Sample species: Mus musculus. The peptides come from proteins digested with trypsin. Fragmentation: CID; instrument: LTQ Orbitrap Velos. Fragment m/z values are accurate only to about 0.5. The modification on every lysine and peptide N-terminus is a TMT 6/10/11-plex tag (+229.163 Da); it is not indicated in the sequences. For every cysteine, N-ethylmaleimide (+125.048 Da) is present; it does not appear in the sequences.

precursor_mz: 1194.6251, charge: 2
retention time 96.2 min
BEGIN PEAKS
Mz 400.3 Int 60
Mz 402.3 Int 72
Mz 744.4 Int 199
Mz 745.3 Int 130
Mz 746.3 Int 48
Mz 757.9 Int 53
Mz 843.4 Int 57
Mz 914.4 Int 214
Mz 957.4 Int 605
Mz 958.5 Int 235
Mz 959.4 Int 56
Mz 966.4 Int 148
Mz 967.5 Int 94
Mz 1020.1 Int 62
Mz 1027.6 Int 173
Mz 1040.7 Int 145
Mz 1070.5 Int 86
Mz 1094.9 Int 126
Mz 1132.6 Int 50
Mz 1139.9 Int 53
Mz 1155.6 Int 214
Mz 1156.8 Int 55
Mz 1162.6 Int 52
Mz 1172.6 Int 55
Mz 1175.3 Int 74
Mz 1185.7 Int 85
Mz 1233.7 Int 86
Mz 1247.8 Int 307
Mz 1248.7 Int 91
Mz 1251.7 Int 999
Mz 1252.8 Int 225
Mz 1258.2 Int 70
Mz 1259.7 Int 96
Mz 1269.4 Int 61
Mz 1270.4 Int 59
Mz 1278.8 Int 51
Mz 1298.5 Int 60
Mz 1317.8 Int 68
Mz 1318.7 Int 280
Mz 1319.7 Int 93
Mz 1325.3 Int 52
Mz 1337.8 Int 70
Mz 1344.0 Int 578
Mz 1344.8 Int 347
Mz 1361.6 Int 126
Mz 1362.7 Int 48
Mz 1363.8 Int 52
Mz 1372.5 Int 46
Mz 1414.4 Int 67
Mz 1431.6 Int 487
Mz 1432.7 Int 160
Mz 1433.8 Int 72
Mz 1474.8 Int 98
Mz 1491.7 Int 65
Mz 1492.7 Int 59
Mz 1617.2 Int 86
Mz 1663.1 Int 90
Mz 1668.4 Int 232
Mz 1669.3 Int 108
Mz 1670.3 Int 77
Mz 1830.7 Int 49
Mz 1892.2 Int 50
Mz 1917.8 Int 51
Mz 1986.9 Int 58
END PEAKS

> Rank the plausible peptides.
#1 VAASCGAIQYIPTELDQVR - almost certain, 99%

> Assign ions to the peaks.
b2 (400.3); y3 (402.3); b7 (914.4); y8 (957.4); y8 13C (958.5); b8 (1027.6); y9 (1070.5); b9 (1155.6); precursor-H2O^2+ (1185.7); y10 (1233.7); b10 (1318.7); b10 13C (1319.7); y11 (1361.6); y11 13C (1362.7); b11 (1431.6); b11 13C (1432.7); y12 (1474.8); y15 (1830.7); y16 (1917.8); b16 (1986.9)

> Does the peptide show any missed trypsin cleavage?
There are none.

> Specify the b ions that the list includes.
b2, b7, b8, b9, b10, b11 and b16.

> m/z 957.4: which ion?
At m/z 957.4: y8, corresponding to the last 8 residues (PTELDQVR), charge 1+.

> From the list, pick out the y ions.
y3, y8, y9, y10, y11, y12, y15 and y16.